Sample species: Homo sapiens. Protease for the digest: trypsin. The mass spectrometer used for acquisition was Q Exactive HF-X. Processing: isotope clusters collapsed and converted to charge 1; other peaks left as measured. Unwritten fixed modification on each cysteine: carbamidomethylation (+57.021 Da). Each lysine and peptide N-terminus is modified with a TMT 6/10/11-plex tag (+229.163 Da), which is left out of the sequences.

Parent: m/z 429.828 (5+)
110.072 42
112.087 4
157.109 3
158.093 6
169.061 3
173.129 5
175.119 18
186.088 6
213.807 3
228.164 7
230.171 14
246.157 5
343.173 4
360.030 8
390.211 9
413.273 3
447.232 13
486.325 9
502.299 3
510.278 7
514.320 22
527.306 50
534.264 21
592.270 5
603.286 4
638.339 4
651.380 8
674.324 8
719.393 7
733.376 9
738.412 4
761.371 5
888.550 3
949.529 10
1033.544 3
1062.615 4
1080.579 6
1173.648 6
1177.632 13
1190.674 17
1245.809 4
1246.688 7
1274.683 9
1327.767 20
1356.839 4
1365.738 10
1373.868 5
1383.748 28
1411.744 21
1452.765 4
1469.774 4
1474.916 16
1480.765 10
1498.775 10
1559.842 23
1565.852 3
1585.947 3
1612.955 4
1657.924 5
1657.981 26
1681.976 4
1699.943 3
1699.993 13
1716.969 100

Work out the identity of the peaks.
175.12 y1 | 246.16 y2 | 447.23 y4 | 534.26 y5 | 514.32 b4 | 651.38 b5 | 738.41 b6 | 1080.58 b9 | 1177.63 b10 | 1274.68 b11 | 1411.74 b12 | 1498.78 b13 | 157.11 y1-H2O | 158.09 y1-NH3 | 343.17 y3-NH3 | 1480.77 b13-H2O | 486.33 a4 | 1246.69 a11 | 1383.75 a12 | 110.07 imm. H | 112.09 imm. R-NH3 | 230.17 tag ion

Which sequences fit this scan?
GAGVHSGERPPHSLSSNAR (secure)

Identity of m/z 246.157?
Ion: y2. m/z: 246.157. Corresponds to the last 2 residues (AR), charge 1+.